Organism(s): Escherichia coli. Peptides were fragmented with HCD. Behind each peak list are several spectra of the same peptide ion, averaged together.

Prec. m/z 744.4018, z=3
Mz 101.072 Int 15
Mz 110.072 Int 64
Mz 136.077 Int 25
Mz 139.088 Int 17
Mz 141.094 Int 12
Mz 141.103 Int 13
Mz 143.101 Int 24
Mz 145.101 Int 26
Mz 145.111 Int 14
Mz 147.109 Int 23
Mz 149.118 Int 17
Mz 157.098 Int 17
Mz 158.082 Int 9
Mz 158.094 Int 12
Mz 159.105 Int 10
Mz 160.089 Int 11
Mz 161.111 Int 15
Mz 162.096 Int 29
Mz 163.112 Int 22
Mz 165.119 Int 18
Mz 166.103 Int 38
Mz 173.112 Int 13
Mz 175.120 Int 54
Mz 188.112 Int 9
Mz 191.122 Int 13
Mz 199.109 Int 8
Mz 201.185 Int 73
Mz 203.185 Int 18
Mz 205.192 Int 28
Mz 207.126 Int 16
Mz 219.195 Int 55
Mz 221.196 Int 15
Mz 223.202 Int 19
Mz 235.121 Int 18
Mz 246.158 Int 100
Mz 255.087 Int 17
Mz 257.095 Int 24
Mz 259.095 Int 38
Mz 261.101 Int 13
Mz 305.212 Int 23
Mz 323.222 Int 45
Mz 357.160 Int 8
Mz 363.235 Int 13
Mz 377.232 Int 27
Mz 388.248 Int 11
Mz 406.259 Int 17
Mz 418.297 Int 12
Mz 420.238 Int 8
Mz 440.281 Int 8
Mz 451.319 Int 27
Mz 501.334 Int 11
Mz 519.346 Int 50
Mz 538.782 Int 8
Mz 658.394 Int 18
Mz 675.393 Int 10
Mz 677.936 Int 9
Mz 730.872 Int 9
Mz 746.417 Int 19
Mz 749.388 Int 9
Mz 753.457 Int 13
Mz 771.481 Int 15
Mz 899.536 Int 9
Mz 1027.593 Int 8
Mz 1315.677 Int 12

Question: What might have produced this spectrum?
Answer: [iTRAQ8plex]-TLPHYC[Carbamidomethyl]QQQIAIIDAR, very strong

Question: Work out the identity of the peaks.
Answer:
- immonium Q, 101.072
- immonium H, 110.072
- immonium Y, 136.077
- y1-NH3, 158.094
- y1, 175.120
- y2, 246.158
- tag ion, 305.212
- b4^2, 377.232
- b1, 406.259
- b2-H2O, 501.334
- b2, 519.346
- b6^2, 538.782
- y6, 658.394
- b9^2, 730.872
- b4, 753.457
- y7, 771.481
- y8, 899.536
- y9, 1027.593
- y11, 1315.677

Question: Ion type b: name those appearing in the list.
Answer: b1, b2, b4, b6 and b9.

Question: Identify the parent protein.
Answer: Uncharacterized protein YjjI (yjjI, P37342), residues 271 to 286.

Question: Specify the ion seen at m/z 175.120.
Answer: The peak at m/z 175.120 belongs to y1, i.e. the last residue (R), charge 1+.